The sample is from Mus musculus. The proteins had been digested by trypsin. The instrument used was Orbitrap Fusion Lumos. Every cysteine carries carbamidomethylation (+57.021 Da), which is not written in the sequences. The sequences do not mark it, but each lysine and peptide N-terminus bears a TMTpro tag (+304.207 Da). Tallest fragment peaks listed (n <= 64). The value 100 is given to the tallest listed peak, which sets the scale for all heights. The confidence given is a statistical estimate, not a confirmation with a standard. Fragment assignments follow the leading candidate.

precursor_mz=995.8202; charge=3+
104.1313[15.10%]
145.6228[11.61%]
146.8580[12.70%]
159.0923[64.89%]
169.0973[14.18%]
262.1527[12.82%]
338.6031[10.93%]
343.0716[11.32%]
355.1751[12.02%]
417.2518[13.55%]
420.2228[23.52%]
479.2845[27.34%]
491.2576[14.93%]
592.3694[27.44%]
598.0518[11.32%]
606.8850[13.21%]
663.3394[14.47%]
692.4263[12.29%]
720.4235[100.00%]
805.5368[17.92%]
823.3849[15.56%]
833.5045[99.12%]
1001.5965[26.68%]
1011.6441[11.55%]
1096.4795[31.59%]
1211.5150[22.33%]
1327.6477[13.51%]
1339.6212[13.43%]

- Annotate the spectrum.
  [(262.1527, "y2"), (420.2228, "y4"), (491.2576, "y5"), (663.3394, "y7"), (823.3849, "y8"), (1096.4795, "y10"), (1211.5150, "y11"), (479.2845, "b2"), (592.3694, "b3"), (720.4235, "b4"), (833.5045, "b5"), (1001.5965, "b7"), (692.4263, "a4"), (169.0973, "PA internal"), (355.1751, "PAW internal"), (159.0923, "imm(W)")]

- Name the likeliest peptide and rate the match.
  SSLQLPAWGSDSLQDSWCTAAGTSR
Confidence: near certain